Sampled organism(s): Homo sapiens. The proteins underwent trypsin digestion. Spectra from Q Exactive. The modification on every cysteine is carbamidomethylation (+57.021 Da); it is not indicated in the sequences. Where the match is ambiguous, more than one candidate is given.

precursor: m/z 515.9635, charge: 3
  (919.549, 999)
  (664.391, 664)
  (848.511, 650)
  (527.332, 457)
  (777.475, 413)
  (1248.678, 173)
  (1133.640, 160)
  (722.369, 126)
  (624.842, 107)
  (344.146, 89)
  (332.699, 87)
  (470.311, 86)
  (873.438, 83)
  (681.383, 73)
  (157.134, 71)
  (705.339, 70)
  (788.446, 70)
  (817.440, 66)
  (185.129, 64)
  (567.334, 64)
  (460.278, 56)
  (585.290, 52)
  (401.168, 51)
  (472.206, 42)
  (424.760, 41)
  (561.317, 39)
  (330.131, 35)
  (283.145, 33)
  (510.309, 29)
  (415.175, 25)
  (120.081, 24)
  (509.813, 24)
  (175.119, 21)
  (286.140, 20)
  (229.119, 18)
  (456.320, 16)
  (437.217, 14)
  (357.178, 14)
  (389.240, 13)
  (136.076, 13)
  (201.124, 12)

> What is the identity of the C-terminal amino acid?
R (arginine).

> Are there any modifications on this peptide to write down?
No reportable modification.

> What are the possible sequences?
1) LALDDVAALHGPVVR: 99%

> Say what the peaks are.
919.549 (y9), 664.391 (y6), 848.511 (y8), 527.332 (y5), 777.475 (y7), 1248.678 (y12), 1133.640 (y11), 624.842 (y12 2+), 344.146 (internal LDD), 332.699 (y6 2+), 470.311 (y4), 681.383 (y13 2+), 157.134 (a2), 185.129 (b2), 460.278 (y9 2+), 401.168 (internal DDVA), 424.760 (y8 2+), 330.131 (internal DDV), 510.309 (y5-NH3), 509.813 (y10 2+), 175.119 (y1), 286.140 (internal DVA), 229.119 (internal LD), 357.178 (internal DVAA), 389.240 (y7 2+), 201.124 (internal LD-CO)